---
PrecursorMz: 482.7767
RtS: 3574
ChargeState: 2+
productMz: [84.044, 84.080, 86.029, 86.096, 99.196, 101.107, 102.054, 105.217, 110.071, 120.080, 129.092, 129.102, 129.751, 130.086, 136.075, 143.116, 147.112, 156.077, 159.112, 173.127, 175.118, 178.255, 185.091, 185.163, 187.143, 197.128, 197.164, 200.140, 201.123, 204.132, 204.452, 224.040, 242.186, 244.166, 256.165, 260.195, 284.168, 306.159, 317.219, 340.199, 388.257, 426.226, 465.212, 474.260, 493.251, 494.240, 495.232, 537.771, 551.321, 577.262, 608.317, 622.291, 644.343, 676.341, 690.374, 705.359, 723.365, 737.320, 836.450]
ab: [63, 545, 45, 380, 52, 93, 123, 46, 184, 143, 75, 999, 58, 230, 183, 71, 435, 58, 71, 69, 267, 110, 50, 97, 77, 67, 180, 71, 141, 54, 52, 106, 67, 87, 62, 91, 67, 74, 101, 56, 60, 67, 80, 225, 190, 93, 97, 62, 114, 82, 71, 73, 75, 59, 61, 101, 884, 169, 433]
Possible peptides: {"KIGDYAGIK": "99%"}
Modified residues: none; Calculated mass: 963.5389 Da; Mass error: -0.1 ppm; Cleavages seen: 7 of 8; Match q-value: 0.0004; Measured neutral mass: 963.539 Da; Cleavage: one end was not made by the enzyme; Order not fixed by the main ion series: G3-D4
What each peak is: 129.102 -> y1-H2O | 723.365 -> y7 | 84.080 -> imm K-NH3 | 147.112 -> y1 | 836.450 -> y8 | 86.096 -> imm L/I | 130.086 -> y1-NH3 | 474.260 -> precursor-NH3²⁺ | 136.075 -> imm Y | 551.321 -> y5 | 317.219 -> y3 | 705.359 -> b7 | 101.107 -> a1 | 260.195 -> y2 | 242.186 -> b2 | 388.257 -> y4

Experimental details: Conditions of this sample: organism: Saccharomyces cerevisiae. The peptides result from digestion with trypsin. Fragmentation type: HCD.